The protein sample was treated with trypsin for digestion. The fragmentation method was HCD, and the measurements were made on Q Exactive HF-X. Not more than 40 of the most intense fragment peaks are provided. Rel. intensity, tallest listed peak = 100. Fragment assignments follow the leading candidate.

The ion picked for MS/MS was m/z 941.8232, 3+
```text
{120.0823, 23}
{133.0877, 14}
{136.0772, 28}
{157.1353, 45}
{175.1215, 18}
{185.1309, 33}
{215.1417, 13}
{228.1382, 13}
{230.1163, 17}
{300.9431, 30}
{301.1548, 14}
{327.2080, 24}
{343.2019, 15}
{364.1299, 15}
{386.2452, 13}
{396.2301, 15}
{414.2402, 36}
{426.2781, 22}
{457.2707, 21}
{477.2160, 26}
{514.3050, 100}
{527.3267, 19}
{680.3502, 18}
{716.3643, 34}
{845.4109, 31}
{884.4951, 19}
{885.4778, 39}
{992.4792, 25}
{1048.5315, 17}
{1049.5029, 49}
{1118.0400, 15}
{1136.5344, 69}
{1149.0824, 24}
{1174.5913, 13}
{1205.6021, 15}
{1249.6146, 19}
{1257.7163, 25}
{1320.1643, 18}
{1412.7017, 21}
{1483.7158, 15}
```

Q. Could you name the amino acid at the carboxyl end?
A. The residue is arginine (R).

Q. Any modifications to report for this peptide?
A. No.

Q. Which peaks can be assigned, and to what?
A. 120.0823 is immonium F, 136.0772 is immonium Y, 157.1353 is a2, 175.1215 is y1, 185.1309 is b2, 215.1417 is int LT, 230.1163 is int TGA, 343.2019 is b4, 386.2452 is a5, 396.2301 is b5-H2O, 414.2402 is b5, 514.3050 is y4, 527.3267 is b6, 716.3643 is y6, 845.4109 is y7, 992.4792 is y8, 1049.5029 is y9, 1136.5344 is y10, 1149.0824 is y20++, 1249.6146 is y11, 1320.1643 is y24++, 1483.7158 is y13

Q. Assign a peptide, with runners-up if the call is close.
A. ALTGAIITDFHSIAYLSGFESDPIER
Confidence: 0.99
Next best: none

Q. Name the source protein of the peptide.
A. Aminopeptidase P family protein (KII88_07060, A0AB35G0I1, Leuconostoc gelidum), residues 17 to 42 (shared; other genes: 2).

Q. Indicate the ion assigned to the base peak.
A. You are looking at y4 at m/z 514.3050, which corresponds to the last 4 residues (PIER), charge 1+.

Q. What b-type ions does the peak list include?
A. b2, b4, b5 and b6.

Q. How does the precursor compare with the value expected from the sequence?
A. The calculated m/z comes out at 941.8115, for an error of +12.4 ppm.